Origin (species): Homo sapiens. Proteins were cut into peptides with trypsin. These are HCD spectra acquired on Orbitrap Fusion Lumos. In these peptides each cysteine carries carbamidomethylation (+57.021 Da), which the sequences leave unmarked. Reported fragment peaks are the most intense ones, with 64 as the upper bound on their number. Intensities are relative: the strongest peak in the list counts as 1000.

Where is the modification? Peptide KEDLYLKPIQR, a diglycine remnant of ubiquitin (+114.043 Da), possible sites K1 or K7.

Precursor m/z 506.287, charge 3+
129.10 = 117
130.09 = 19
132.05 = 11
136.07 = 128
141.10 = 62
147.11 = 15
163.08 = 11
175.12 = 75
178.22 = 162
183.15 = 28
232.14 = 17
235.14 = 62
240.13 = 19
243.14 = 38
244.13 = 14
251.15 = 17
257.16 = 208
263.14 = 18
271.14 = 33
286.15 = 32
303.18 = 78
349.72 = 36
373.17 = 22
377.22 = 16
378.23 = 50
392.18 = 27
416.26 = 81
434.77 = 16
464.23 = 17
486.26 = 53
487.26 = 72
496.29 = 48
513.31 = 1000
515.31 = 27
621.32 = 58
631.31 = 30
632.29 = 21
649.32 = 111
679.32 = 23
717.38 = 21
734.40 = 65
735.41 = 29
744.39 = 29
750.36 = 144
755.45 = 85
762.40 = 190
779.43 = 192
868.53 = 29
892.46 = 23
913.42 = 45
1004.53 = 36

b5 at 649.32, y5 at 755.45 and b6 at 762.40 can be explained by K7 but not by K1. Localized to K7: KEDLYLK(gg)PIQR.

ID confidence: 99%
Peak assignments:
136.07 immonium Y
175.12 y1
240.13 b2-H2O
257.16 y4^2
286.15 y2-NH3
303.18 y2
373.17 b3
378.23 y5^2
392.18 int. DLY
416.26 y3
434.77 y6^2
486.26 b4
496.29 y4-NH3
513.31 y4
621.32 a5
631.31 b5-H2O
632.29 b5-NH3
649.32 b5
744.39 b6-H2O
755.45 y5
762.40 b6
868.53 y6
1004.53 b7